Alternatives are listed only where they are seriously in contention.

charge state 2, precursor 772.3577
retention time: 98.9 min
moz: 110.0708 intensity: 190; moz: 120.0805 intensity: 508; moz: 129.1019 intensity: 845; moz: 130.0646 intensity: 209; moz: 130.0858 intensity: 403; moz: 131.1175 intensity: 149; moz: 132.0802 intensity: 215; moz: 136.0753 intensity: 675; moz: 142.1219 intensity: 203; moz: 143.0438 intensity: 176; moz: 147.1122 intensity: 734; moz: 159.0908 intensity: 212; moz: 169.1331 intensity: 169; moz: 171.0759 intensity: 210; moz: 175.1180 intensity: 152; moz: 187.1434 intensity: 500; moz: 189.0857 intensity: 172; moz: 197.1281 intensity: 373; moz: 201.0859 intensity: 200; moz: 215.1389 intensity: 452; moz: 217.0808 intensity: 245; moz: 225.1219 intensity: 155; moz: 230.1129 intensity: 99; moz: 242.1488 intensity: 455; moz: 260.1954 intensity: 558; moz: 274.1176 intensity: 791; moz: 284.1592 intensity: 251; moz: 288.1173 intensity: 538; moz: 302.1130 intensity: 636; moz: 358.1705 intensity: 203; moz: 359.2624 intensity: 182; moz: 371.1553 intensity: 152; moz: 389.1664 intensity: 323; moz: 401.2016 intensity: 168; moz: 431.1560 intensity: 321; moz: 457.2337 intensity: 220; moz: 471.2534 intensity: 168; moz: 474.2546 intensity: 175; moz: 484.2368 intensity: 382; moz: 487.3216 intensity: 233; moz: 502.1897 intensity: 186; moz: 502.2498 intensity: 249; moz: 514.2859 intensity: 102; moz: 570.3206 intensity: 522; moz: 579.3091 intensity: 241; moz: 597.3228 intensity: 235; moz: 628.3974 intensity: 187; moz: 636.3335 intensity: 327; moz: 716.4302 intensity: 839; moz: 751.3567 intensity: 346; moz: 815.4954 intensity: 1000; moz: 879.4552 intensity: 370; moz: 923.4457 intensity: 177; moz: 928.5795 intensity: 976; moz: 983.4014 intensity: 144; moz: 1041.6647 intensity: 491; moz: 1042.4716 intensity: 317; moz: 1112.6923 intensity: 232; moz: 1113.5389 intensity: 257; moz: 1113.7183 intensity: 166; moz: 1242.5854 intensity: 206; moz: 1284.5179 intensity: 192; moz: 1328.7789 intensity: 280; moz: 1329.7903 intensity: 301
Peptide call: no confident match

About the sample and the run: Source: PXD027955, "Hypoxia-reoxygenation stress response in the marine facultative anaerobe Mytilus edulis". The sample originates from Mytilus edulis. The sample: material: digestive gland mitochondria; extract: phosphoprotein enrichment; treatment: normoxic control. Enzyme used for proteolysis: trypsin. The instrument used was Q Exactive.